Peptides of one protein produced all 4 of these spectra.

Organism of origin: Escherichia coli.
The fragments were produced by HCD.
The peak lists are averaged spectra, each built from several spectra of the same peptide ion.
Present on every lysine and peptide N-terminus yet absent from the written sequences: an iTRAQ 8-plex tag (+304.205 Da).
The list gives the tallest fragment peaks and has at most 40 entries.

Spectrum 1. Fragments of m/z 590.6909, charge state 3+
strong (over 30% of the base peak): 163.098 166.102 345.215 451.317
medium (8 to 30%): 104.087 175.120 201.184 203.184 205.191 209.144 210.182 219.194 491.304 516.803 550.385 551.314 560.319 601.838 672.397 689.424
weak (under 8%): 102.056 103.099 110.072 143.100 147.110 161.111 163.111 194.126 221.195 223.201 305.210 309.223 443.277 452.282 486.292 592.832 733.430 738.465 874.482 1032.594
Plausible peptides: {"RLDITESTVK": "99%"}
Ion assignments: 451.317: y1 | 550.385: y2 | 738.465: y4 | 689.424: b3 | 345.215: b3++ | 452.282: b5++ | 1032.594: b6 | 516.803: b6++ | 560.319: b7++ | 672.397: b3-NH3 | 443.277: b5-H2O++ | 551.314: b7-H2O++ | 601.838: b8-H2O++ | 102.056: imm(E) | 305.210: cleaved tag

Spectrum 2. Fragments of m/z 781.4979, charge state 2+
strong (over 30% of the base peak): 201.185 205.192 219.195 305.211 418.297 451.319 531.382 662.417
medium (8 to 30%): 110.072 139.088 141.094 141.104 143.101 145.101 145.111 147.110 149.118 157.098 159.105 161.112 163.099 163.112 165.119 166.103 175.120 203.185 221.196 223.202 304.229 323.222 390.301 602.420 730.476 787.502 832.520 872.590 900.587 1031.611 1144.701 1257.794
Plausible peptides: {"LIAQGLPNK": "99%"}
Ion assignments: 451.319: y1 | 662.417: y3 | 832.520: y5 | 1031.611: y7 | 1144.701: y8 | 418.297: b1 | 531.382: b2 | 602.420: b3 | 730.476: b4 | 787.502: b5 | 900.587: b6 | 390.301: a1 | 872.590: a6 | 305.211: cleaved tag

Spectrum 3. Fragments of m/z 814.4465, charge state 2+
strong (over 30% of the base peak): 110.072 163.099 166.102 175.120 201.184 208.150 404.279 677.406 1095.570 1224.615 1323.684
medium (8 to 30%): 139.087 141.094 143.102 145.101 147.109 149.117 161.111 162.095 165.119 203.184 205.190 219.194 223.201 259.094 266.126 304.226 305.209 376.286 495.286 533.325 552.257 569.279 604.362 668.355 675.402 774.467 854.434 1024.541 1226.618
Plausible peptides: {"VEAAVWVHQER": "99%"}
Ion assignments: 175.120: y1 | 569.279: y4 | 668.355: y5 | 854.434: y6 | 1024.541: y8 | 1095.570: y9 | 1224.615: y10 | 404.279: b1 | 533.325: b2 | 604.362: b3 | 675.402: b4 | 774.467: b5 | 552.257: y4-NH3 | 376.286: a1 | 110.072: imm(H) | 305.209: cleaved tag

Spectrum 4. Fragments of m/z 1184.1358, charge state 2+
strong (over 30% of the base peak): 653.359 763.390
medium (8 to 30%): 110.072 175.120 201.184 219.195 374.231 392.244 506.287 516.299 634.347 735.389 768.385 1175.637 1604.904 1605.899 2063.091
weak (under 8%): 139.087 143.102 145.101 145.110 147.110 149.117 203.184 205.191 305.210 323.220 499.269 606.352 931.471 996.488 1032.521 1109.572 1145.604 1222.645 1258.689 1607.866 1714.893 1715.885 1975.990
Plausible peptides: {"SNQEPATILLIDDHPMLR": "99%"}
Ion assignments: 175.120: y1 | 516.299: y4 | 653.359: y5 | 768.385: y6 | 996.488: y8 | 1109.572: y9 | 1222.645: y10 | 1604.904: y14 | 1975.990: y17 | 392.244: b1 | 506.287: b2 | 634.347: b3 | 763.390: b4 | 931.471: b6 | 1032.521: b7 | 1145.604: b8 | 1258.689: b9 | 1714.893: b13 | 499.269: y4-NH3 | 1715.885: y15-H2O | 2063.091: b16-NH3 | 606.352: a3 | 735.389: a4 | 1175.637: parent-NH3++ | 110.072: imm(H) | 305.210: cleaved tag | 1605.899: y14 M+1

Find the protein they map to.
Nitrate/nitrite response regulator protein NarL (narL, P0AF28).

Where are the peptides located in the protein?
SNQEPATILLIDDHPMLR (2-19), LIAQGLPNK (166-174), RLDITESTVK (179-188), VEAAVWVHQER (204-214).

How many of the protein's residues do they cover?
48 out of 216 residues (22%).